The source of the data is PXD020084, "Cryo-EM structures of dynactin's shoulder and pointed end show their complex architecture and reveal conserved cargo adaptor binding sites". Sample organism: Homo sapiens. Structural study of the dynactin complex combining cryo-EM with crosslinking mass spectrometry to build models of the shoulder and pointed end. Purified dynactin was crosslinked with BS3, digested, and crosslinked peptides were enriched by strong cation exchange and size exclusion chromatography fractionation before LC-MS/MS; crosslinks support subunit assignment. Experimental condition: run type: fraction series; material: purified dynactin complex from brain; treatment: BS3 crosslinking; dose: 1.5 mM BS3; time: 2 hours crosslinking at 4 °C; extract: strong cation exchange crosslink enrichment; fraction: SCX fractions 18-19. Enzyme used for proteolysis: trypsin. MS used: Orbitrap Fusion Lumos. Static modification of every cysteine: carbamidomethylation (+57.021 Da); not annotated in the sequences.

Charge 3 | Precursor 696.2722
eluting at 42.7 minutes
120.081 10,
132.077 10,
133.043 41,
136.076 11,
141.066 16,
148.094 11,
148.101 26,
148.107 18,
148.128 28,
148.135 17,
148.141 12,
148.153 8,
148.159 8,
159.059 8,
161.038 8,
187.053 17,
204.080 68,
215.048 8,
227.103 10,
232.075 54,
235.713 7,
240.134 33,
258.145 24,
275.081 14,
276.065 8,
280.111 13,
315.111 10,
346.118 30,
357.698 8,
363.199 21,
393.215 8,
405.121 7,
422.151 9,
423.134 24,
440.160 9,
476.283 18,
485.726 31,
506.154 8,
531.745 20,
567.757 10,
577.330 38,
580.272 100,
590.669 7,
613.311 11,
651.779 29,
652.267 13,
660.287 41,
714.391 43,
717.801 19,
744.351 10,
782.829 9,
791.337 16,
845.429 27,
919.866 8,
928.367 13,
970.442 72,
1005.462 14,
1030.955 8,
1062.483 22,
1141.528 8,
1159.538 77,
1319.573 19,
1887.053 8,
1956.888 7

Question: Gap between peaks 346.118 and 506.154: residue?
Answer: The residue mass of cysteine (C) with carbamidomethylation is 160.031, which matches the gap of 160.036.

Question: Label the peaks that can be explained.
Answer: y10++ (580.272), y10+ (1159.538), a2+ (204.080), b2+ (232.075), y6+ (714.391), y11++ (660.287), a1+ (133.043), y5+ (577.330), b3+ (346.118), y11-NH3++ (651.779), y7+ (845.429), internal CFD (423.134), y9+ (1062.483), y3+ (363.199), y9++ (531.745), y12++ (717.801), y11+ (1319.573), y4+ (476.283), y13++ (791.337), internal NC (275.081), y8+ (1005.462), y15++ (928.367), internal CPG (315.111), immonium F (120.081), internal NCF (422.151), y13-NH3++ (782.829), internal DC (276.065), y10-H2O+ (1141.528), y15-NH3++ (919.866), b4+ (506.154), y6++ (357.698)

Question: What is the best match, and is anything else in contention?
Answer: CANCFDCPGCMHTLSTR
Probability: 99%

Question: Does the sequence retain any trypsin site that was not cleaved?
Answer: None.

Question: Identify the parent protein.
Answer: Dynactin subunit 4 (DCTN4, Q9UJW0), residues 70 to 86.

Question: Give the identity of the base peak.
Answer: The identity of the m/z 580.272 peak is y10++: the last 10 residues (PGCMHTLSTR), charge 2+.

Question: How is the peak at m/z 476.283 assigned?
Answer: m/z 476.283 is labelled y4+, which refers to the last 4 residues (LSTR), charge 1+.